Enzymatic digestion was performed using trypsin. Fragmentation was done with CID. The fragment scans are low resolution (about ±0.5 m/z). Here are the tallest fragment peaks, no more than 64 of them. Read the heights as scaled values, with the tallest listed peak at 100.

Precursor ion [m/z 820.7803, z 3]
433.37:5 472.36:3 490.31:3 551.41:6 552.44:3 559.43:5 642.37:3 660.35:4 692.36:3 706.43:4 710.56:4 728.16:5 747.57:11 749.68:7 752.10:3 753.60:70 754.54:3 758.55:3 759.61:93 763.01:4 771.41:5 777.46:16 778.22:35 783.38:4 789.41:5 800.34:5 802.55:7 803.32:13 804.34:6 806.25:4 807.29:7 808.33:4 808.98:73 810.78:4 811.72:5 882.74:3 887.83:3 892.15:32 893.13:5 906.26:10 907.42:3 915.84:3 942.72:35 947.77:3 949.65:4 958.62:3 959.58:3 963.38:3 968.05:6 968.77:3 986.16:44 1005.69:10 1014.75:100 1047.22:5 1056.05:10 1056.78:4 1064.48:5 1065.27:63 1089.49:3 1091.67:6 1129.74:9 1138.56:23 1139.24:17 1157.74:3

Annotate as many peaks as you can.
490.31: b5
759.61: y22+++
778.22: y15++
807.29: b8
808.33: b8 isotope
892.15: y17++
906.26: b9
907.42: b9 isotope
942.72: y18++
958.62: y9
963.38: b10
986.16: y19++
1005.69: y20-H2O++
1014.75: y20++
1056.05: y21-H2O++
1065.27: y21++
1129.74: y22-H2O++
1138.56: y22++

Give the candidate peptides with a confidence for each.
LAFTGSTEVGQIVAQAAAQSNLKR, near certain, 99%

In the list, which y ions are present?
y9, y15, y17, y18, y19, y20, y21 and y22.

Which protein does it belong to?
aldehyde dehydrogenase (NAD(+)) (CGI_10012671, K1QNT7), residues 260 to 283; the same sequence is also encoded elsewhere (other genes: 2).

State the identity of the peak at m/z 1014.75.
The peak at m/z 1014.75 is y20++: the last 20 residues (GSTEVGQIVAQAAAQSNLKR), charge 2+.